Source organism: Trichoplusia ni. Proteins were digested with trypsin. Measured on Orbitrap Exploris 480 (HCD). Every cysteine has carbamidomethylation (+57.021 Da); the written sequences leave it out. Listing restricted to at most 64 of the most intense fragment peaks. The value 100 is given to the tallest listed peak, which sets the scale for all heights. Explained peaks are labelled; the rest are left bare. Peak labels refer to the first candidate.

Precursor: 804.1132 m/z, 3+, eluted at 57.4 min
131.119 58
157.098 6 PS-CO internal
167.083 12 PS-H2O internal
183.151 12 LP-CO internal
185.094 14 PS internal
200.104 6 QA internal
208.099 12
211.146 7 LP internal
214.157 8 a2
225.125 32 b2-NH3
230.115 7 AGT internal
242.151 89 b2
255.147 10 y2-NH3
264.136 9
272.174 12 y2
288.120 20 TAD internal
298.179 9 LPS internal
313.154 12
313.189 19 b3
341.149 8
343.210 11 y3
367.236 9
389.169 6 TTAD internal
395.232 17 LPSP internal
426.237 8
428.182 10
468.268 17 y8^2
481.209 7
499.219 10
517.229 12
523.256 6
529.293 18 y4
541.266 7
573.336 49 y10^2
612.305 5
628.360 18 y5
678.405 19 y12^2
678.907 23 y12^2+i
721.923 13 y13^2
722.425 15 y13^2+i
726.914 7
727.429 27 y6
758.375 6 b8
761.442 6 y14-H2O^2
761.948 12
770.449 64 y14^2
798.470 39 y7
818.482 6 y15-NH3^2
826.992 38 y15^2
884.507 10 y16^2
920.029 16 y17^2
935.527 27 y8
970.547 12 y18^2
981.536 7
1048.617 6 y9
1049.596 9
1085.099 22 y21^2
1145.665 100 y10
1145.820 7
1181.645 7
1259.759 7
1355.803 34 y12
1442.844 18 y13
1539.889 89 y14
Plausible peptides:
#1 LQAGTTADLPSPLPLHAVVWAPR - 0.99
Formula: C111H176N30O30; Mass error: +0.4 ppm; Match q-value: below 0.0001; Source protein: Protein purity of essence (LOC113494523, A0A7E5VK81); Position in protein: 1016-1038; Measured neutral mass: 2409.318 Da